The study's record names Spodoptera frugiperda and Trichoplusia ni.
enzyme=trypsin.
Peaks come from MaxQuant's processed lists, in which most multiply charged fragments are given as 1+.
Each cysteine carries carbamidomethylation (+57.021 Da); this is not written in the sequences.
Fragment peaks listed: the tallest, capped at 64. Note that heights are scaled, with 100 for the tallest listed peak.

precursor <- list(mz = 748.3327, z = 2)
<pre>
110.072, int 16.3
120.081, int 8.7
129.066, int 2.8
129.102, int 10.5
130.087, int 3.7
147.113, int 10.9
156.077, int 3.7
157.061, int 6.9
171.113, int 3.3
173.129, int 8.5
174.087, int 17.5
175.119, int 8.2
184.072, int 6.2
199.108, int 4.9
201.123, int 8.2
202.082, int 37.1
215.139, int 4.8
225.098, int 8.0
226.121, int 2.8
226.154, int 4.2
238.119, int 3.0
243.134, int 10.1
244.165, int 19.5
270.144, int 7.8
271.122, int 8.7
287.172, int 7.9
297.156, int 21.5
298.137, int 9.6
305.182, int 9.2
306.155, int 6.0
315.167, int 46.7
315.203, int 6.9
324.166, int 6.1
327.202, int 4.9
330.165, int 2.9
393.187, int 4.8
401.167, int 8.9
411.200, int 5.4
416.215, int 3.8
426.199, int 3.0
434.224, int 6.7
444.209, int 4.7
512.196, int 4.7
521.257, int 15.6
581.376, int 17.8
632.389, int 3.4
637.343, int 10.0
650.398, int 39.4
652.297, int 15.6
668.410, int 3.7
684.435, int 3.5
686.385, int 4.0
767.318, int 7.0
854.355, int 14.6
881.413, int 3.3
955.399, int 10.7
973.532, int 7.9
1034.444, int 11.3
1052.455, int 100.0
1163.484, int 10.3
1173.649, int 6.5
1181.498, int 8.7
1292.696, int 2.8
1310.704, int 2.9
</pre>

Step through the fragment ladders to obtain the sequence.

The uncharged mass of the precursor at m/z 748.3327 (2+) is 1494.651 Da.

The y series is read from the C-terminus and starts from water plus a proton (19.018):
y1 147.113: +128.095 = K
y3 305.182: +158.069 = a gap that fits A + S, or G + T (order open)
y4 434.224: +129.042 = E
y5 521.257: +87.033 = S
y6 652.297: +131.040 = M
y7 767.318: +115.021 = D
y8 854.355: +87.037 = S
y9 955.399: +101.044 = T
y10 1052.455: +97.056 = P
y11 1181.498: +129.043 = E
Last y ion to whole peptide (MH+): 314.16 = a gap that fits K + W (order open)

b series, N-terminal end first, starting from the mass of a proton (1.007):
b2 202.082: +201.075 = a gap that fits N + S (order open)
b3 315.167: +113.085 = L/I
b4 444.209: +129.042 = E

Combined: [201.075]LEPTSDMSE[158.069]K. These steps give only the mass of each gap. Leu and Ile weigh the same, so both are written L.

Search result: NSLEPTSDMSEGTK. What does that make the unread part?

201.075 = NS (calculated 201.075)
158.069 = GT (calculated 158.069)
Peptide mass: 1494.651 Da (calculated).

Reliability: 99%
Peaks accounted for: 129.102 (y1-H2O), 130.087 (y1-NH3), 147.113 (y1), 171.113 (int PT-CO), 173.129 (int SL-CO), 174.087 (a2), 184.072 (b2-H2O), 199.108 (int PT), 201.123 (int SL), 202.082 (b2), 215.139 (int LE-CO), 243.134 (int LE), 287.172 (a3), 297.156 (b3-H2O), 298.137 (b3-NH3), 305.182 (y3), 315.167 (b3), 330.165 (int SLE), 401.167 (int PTSD), 416.215 (y4-H2O), 426.199 (b4-H2O), 434.224 (y4), 444.209 (b4), 521.257 (y5), 652.297 (y6), 767.318 (y7), 854.355 (y8), 955.399 (y9), 1034.444 (y10-H2O), 1052.455 (y10), 1163.484 (y11-H2O), 1181.498 (y11)